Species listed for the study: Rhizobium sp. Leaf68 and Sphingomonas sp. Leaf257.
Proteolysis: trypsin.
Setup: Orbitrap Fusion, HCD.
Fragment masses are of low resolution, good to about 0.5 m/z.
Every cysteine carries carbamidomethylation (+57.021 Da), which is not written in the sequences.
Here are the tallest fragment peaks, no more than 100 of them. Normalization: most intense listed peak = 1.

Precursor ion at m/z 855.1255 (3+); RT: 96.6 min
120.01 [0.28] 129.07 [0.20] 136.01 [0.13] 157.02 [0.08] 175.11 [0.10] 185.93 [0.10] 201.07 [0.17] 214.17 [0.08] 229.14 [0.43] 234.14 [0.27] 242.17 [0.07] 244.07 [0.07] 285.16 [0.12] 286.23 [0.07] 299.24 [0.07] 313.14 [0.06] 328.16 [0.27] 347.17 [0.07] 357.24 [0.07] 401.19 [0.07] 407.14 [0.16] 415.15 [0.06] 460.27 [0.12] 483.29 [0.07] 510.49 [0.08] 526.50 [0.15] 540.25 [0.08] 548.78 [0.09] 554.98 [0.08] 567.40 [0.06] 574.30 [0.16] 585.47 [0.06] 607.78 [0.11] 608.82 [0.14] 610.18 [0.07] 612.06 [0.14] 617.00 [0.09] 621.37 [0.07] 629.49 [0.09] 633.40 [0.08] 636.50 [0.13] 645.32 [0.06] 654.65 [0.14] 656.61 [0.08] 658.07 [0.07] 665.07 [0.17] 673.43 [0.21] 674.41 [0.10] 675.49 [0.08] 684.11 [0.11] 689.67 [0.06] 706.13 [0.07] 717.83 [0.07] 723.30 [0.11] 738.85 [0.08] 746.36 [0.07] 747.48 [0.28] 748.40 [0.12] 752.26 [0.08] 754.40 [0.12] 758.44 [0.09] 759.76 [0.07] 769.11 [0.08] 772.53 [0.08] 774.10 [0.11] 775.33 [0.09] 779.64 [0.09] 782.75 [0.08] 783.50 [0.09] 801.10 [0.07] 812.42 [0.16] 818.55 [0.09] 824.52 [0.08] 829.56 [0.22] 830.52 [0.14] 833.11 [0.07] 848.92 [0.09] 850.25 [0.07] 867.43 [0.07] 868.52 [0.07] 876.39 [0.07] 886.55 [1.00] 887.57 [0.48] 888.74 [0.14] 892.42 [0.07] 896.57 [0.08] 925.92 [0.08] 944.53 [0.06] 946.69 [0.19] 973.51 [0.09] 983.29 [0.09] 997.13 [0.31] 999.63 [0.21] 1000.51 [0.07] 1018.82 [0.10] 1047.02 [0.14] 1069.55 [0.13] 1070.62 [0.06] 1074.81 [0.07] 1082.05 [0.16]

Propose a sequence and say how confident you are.
* VEVLKDGASSTYGADAIGGVVNLISK (high, 99%)

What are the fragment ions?
y9	886.55
y9 isotope	887.57
b2	229.14
b15 2+	747.48
b3	328.16
y2	234.14
y8	829.56
y6	673.43
y10	999.63
y1-H2O	129.07
a2	201.07
y5	574.30
b8	812.42
y8 isotope	830.52
b13 2+	654.65
Y immonium	136.01
b11-H2O	1069.55
b5 2+	285.16
y4	460.27
y6 isotope	674.41
y7	772.53
b19 2+	896.57
y3	347.17
y10 isotope	1000.51
y18 2+	876.39
y17 2+	833.11